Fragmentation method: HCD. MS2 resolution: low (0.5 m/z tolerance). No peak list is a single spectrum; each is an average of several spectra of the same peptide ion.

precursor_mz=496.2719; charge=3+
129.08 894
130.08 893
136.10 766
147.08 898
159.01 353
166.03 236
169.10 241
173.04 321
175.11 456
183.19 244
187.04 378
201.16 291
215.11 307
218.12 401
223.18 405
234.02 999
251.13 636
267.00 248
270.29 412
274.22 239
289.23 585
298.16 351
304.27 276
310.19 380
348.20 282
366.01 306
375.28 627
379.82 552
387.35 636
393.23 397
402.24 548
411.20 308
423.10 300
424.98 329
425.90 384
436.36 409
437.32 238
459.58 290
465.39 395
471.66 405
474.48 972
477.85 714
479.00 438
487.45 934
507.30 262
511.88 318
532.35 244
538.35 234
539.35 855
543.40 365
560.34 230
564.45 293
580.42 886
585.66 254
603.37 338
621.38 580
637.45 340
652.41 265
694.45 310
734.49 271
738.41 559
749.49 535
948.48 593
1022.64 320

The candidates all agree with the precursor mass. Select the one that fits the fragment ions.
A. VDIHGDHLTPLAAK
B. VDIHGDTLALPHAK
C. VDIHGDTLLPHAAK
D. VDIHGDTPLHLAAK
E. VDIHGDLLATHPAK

Answer D: VDIHGDTPLHLAAK. b and y ions with a match: 15 for A, 13 for B, 14 for C, 22 for D and 11 for E.

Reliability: 0.99
Fragment matches:
129.08,y1-H2O
147.08,y1
187.04,a2
201.16,y2-NH3
215.11,b2
218.12,y2
289.23,y3
375.28,y7^2
402.24,y4
425.90,y8^2
511.88,y10^2
539.35,y5
543.40,b10^2
580.42,y11^2
652.41,y6
694.45,y13^2
738.41,b7
749.49,y7
948.48,b9
1022.64,y10